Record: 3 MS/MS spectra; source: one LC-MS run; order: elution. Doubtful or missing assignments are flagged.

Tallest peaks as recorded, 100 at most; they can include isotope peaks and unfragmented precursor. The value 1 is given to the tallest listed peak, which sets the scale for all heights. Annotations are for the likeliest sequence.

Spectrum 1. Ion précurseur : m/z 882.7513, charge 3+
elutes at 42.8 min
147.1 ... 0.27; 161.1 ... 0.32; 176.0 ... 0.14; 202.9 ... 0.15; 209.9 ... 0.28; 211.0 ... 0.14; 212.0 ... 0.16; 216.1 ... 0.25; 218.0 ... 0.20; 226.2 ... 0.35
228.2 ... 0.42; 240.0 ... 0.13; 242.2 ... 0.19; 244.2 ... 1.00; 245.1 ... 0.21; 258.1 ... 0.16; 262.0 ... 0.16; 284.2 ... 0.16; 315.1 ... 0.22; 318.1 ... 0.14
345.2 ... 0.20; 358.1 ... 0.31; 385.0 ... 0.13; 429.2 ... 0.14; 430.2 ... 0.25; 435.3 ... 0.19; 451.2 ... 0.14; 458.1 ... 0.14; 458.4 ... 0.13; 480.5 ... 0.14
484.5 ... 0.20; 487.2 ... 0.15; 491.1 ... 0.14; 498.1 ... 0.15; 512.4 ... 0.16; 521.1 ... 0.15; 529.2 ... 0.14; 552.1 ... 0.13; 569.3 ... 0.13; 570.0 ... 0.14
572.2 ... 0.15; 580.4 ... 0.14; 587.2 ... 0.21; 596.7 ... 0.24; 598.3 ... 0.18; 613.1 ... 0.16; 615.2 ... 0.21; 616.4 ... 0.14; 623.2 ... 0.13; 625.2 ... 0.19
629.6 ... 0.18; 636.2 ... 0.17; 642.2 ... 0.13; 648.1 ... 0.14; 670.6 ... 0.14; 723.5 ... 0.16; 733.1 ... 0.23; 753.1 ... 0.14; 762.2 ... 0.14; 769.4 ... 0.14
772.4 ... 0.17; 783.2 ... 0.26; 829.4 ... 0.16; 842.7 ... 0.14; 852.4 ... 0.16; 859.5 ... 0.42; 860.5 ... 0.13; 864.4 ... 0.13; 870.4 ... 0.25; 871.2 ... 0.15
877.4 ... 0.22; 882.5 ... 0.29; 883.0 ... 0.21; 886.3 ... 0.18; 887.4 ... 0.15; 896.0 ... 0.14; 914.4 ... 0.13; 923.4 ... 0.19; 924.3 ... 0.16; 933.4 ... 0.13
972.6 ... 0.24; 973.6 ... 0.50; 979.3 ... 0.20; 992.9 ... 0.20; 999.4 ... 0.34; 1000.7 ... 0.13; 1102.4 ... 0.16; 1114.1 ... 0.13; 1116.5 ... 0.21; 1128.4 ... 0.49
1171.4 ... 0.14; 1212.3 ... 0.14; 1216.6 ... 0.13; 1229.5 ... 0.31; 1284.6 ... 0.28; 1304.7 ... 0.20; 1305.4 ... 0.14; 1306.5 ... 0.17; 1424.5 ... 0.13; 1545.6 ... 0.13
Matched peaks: y1 (147.1), y2 (244.2), y3 (345.2), y4 (458.1), y5 (587.2), y6 (772.4), y7 (859.5), y8 (972.6), y10 (1216.6), b4 (430.2), b8 (870.4), b9 (999.4), b10 (1128.4), b11++ (615.2), b14 (1545.6), y2-H2O (226.2), y5-H2O (569.3), b8-H2O (852.4), a2 (161.1), b11 or y21++ (1229.5), y7 13C (860.5)
Interpretation: TSQLTDHSEETNSDELSK(cam)ELTPK - 65%; or TSQLTDHSEETNSDELSKE(cam)LTPK - 10%
Too few site-determining ions to place the modification firmly.
Measured neutral mass: 2645.232 Da

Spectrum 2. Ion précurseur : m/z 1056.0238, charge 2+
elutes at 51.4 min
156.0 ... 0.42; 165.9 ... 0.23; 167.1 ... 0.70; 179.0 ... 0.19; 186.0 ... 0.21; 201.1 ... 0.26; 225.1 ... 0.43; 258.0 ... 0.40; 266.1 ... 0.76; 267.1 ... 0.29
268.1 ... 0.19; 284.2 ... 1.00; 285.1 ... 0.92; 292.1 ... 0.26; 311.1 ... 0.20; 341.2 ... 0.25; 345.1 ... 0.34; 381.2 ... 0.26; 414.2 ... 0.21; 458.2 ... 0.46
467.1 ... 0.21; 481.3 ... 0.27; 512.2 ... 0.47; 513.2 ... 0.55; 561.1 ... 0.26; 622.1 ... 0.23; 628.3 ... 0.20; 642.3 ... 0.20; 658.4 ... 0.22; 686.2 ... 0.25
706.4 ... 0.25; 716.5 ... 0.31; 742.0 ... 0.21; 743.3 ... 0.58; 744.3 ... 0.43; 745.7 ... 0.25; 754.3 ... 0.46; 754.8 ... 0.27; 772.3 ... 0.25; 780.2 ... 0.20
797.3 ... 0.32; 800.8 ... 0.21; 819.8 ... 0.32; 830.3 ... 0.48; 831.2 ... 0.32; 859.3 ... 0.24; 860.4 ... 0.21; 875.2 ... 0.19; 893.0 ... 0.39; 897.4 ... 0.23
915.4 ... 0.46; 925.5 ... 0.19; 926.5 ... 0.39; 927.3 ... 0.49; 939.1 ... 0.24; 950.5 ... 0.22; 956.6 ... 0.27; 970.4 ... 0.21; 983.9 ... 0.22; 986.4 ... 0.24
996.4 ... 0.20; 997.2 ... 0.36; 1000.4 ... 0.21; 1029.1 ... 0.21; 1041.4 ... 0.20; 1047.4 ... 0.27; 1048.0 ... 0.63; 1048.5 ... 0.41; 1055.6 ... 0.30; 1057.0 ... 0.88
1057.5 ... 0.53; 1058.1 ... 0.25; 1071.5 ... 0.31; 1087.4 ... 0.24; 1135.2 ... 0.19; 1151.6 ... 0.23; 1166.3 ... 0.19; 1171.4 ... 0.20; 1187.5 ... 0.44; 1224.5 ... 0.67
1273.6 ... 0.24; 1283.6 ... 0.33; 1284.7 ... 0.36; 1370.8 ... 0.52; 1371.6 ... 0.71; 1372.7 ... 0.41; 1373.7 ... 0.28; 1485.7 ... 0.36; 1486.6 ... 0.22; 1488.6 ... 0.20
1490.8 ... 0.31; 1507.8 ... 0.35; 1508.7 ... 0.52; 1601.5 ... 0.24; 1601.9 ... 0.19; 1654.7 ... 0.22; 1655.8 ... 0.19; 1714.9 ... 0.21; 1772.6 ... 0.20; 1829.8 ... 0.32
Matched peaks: y2 (284.2), y4 (512.2), y6 (797.3), y7 (925.5), y12++ (754.3), b2 (201.1), b4 (458.2), b9 (1071.5), y2-H2O (266.1), y3-H2O (381.2), y9-H2O (1151.6), b3-H2O (311.1)
Interpretation: LSQEFHSLEDKLD(cam)LDHK - 50%; or LSQEFHSLEDK(cam)LDLDHK - 10%
Too few site-determining ions to place the modification firmly.
Measured neutral mass: 2110.033 Da

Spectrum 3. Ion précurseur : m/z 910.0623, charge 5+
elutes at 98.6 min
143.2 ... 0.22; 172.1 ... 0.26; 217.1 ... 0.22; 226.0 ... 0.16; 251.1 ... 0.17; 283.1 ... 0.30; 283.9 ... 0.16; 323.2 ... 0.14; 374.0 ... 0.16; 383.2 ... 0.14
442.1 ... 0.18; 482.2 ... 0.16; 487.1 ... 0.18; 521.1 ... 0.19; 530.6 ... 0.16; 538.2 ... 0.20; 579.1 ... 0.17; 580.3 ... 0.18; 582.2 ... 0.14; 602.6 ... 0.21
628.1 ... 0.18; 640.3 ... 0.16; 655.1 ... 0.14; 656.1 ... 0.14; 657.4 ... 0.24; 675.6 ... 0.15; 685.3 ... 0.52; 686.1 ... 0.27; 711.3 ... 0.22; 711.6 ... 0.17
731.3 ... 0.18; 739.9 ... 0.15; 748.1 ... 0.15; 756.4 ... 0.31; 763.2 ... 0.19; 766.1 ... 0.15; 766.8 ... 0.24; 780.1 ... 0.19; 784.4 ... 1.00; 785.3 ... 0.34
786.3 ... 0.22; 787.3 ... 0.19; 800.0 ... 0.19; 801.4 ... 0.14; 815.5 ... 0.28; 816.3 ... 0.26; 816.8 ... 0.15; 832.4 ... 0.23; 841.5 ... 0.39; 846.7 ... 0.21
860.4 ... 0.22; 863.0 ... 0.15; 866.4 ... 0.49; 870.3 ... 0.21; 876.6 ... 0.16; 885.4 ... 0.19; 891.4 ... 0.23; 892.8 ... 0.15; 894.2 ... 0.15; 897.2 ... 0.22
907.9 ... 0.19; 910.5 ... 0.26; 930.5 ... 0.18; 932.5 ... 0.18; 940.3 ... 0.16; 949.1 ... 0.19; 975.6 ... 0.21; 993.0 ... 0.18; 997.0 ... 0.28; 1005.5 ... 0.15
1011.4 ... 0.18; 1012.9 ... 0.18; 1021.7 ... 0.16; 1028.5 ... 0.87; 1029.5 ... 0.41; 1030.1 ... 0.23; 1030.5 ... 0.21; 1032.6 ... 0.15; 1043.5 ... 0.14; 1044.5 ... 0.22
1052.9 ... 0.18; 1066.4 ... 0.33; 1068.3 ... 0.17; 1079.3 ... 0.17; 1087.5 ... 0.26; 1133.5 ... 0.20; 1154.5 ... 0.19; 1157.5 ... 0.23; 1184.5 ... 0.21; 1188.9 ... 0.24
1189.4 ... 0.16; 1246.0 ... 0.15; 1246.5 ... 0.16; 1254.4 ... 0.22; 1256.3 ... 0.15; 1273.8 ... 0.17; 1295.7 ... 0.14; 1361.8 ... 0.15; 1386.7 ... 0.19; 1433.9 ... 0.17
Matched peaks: y3 (383.2), y7 (932.5), y8 (1029.5), y9 (1157.5), y14++ (866.4), y23++ (1433.9), b2 (251.1), b5 (538.2), b6 (685.3), b7 (784.4), b10 (1066.4), b6 13C (686.1), b7 13C (785.3)
Interpretation: LHTDAFVPGQPFELQFLVLENEYQVFVNNKPIC(cam)Q(deam)FAHR - 55%; or LHTDAFVPGQPFELQFLVLENEYQVFVNN(deam)KPIC(cam)QFAHR - 10%; or LHTDAFVPGQPFELQFLVLENEYQVFVN(deam)NKPIC(cam)QFAHR - 10%; or LHTDAFVPGQPFELQFLVLENEYQVFVNNKPIC(cam)QFAHR picked at isotope +1 - 5%
Measured neutral mass: 4545.275 Da

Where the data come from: Enzyme used for proteolysis: trypsin. Ions fragmented via HCD. Fragment masses are of low resolution, good to about 0.5 m/z.